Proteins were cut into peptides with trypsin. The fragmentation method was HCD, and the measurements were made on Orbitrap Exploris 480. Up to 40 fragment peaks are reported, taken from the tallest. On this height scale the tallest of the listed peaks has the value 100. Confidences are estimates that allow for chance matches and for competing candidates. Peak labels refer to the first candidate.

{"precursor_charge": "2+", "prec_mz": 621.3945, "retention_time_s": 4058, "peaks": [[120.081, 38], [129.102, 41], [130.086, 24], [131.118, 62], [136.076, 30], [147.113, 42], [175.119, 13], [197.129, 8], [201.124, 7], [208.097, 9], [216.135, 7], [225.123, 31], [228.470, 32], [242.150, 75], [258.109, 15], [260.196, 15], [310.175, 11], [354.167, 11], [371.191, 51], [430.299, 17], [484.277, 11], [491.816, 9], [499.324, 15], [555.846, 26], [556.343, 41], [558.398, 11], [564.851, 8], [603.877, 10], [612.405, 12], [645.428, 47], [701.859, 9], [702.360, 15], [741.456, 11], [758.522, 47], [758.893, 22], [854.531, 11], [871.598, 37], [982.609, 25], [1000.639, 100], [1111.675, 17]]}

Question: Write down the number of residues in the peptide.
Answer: Residues: 11.

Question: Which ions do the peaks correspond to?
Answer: {"y(1)": 147.113, "y(2)": 260.196, "y(4)": 430.299, "y(5)": 558.398, "y(6)": 645.428, "y(7)": 758.522, "y(8)": 871.598, "y(9)": 1000.639, "y(10)++": 564.851, "b(2)": 242.150, "b(3)": 371.191, "b(4)": 484.277, "y(1)-H2O": 129.102, "y(1)-NH3": 130.086, "y(9)-H2O++": 491.816, "y(10)-NH3": 1111.675, "y(10)-H2O++": 555.846, "y(10)-NH3++": 556.343, "b(2)-NH3": 225.123, "b(3)-NH3": 354.167, "internal LS": 201.124, "internal SK": 216.135, "internal QE": 258.109}

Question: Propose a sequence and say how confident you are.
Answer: LQELLSKGLIK (confident)